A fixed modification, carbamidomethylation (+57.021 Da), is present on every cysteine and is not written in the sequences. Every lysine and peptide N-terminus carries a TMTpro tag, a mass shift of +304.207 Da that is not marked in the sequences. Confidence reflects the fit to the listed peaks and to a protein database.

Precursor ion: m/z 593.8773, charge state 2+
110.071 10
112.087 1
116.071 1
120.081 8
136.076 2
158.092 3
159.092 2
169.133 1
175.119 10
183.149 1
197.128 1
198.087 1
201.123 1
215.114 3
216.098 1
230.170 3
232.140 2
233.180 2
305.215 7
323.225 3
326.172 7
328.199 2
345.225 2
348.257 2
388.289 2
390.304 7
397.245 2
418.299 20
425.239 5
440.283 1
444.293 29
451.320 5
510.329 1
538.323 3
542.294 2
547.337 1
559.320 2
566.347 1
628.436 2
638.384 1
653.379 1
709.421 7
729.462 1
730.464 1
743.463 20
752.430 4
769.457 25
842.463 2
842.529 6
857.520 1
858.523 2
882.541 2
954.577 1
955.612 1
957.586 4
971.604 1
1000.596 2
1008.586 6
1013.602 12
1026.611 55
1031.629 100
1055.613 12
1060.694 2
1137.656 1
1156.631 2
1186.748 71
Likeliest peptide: LPLDVLGR - 0.50 / LPLDVIGR - 0.50
The sequence fits with Ile and with Leu.
Measured neutral mass: 1185.740 Da
Peak labels (top candidate): 175.119 y1; 232.140 y2; 345.225 y3; 444.293 y4; 559.320 y5; 769.457 y7; 418.299 b1; 628.436 b3; 743.463 b4; 842.529 b5; 955.612 b6; 158.092 y1-17; 215.114 y2-17; 328.199 y3-17; 542.294 y5-17; 752.430 y7-17; 390.304 a1; 1186.748 prec; 326.172 PLD internal; 425.239 PLDV internal; 538.323 PLDVL internal; 112.087 immonium R-17; 305.215 tag ion

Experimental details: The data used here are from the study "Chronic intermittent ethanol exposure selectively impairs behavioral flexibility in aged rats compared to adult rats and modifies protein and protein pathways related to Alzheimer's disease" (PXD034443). Material from Rattus norvegicus was analysed. Sample details: material: hippocampus; time: young adult (8 weeks old at start); tmt mix: ethanol gavage and water gavage rats; fraction: 15. The digestion used trypsin. The experiment used Q Exactive HF as its mass spectrometer.